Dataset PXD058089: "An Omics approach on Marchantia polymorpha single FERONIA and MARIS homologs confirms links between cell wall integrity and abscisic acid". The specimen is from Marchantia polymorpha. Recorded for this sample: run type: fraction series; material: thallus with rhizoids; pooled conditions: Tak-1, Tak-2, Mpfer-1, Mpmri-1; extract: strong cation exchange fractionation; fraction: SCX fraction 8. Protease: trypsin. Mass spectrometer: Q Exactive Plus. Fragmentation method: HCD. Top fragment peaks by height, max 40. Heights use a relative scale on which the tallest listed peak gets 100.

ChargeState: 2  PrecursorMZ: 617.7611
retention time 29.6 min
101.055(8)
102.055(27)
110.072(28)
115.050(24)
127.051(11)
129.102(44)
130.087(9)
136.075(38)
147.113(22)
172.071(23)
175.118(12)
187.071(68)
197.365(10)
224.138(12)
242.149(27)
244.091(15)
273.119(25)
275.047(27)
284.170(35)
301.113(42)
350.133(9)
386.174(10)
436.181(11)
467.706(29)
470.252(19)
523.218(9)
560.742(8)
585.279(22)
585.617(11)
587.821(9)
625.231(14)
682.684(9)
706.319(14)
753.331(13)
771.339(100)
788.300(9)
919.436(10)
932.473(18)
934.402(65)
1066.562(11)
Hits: {"GGGEYGEDWHK": 0.99}
PTMs: none
Molecular formula: C54H71N15O19
Calculated mass: 1233.5051 Da
Error: +2.1 ppm
Explained intensity: 76%
Residues the ladder does not order: G6-E7
Fragment ions: 147.113 -> y(1); 284.170 -> y(2); 470.252 -> y(3); 585.279 -> y(4); 771.339 -> y(6); 386.174 -> y(6)++; 934.402 -> y(7); 467.706 -> y(7)++; 560.742 -> y(9)++; 115.050 -> b(2); 172.071 -> b(3); 301.113 -> b(4); 129.102 -> y(1)-H2O; 130.087 -> y(1)-NH3; 753.331 -> y(6)-H2O; 523.218 -> y(8)-H2O++; 273.119 -> a(4); 187.071 -> int. GE; 244.091 -> int. GGE; 350.133 -> int. GEY; 102.055 -> immonium E; 110.072 -> immonium H; 136.075 -> immonium Y